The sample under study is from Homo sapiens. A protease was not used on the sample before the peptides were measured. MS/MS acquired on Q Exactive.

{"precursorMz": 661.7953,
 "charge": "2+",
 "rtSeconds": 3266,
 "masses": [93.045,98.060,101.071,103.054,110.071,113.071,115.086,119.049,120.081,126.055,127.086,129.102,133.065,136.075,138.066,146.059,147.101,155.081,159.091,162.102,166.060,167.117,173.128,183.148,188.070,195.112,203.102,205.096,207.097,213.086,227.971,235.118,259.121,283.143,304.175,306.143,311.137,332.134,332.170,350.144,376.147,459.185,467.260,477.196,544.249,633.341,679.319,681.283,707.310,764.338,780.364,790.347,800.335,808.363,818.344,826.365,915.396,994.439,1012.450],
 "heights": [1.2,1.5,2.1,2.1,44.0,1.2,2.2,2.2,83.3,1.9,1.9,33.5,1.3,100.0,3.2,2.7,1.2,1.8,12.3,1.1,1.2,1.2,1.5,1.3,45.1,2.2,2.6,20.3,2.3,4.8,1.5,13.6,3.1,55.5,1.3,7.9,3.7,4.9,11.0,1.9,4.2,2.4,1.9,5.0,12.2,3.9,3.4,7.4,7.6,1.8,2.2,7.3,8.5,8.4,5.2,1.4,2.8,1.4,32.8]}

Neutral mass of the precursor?
1321.576 Da, where the mass equals 2 times (m/z − 1.00728).

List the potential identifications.
FYPPHPDYTW (prob. 99%)

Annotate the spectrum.
H immonium 110.071, F immonium 120.081, Y immonium 136.075, W immonium 159.091, PP-CO internal 167.117, PP internal 195.112, y1 205.096, PD internal 213.086, PH internal 235.118, a2 283.143, y2 306.143, b2 311.137, PPH internal 332.170, HPD internal 350.144, PDY internal 376.147, PDYT internal 477.196, PPHPD internal 544.249, y5 681.283, PPHPDY internal 707.310, y6-H2O 800.335, y6 818.344, y7 915.396, y8-H2O 994.439, y8 1012.450

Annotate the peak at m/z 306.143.
m/z 306.143 represents y2, namely the last 2 residues (TW), charge 1+.

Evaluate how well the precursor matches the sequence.
A theoretical m/z of 661.7957 puts the error at -0.5 ppm.

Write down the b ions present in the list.
b2.